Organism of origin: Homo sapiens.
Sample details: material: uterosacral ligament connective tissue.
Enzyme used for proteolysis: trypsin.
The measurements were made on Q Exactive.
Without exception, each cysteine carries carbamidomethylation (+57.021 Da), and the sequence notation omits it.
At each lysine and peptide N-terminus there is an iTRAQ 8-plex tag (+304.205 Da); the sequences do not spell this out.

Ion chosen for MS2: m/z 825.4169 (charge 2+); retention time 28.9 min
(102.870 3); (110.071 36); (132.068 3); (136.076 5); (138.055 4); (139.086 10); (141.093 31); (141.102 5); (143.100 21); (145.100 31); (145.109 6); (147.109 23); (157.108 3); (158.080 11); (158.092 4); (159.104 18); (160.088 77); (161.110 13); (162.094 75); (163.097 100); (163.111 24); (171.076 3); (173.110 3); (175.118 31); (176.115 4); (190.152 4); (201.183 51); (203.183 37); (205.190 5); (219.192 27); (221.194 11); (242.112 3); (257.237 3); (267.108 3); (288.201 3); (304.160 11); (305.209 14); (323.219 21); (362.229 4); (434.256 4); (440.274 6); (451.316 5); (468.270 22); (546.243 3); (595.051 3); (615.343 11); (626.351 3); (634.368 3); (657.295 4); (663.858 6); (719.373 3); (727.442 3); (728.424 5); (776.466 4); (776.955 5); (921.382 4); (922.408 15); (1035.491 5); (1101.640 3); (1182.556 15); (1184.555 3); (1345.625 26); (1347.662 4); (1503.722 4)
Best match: YFLHQSHEER
Estimated confidence: very strong
Not ruled out: none
PTMs: only the fixed ones | Share of listed intensity explained: 21% | Cleavages seen: 6 of 9 | Measured neutral mass: 1648.819 Da | Order not shown by the fragments: H4-Q5, S6-E8
Assignments: 110.071: imm H; 136.076: imm Y; 157.108: y1-H2O; 158.092: y1-NH3; 175.118: y1; 304.160: y2; 305.209: tag ion; 440.274: a1; 468.270: b1; 615.343: b2; 657.295: y5; 728.424: b3; 922.408: y7; 1035.491: y8; 1182.556: y9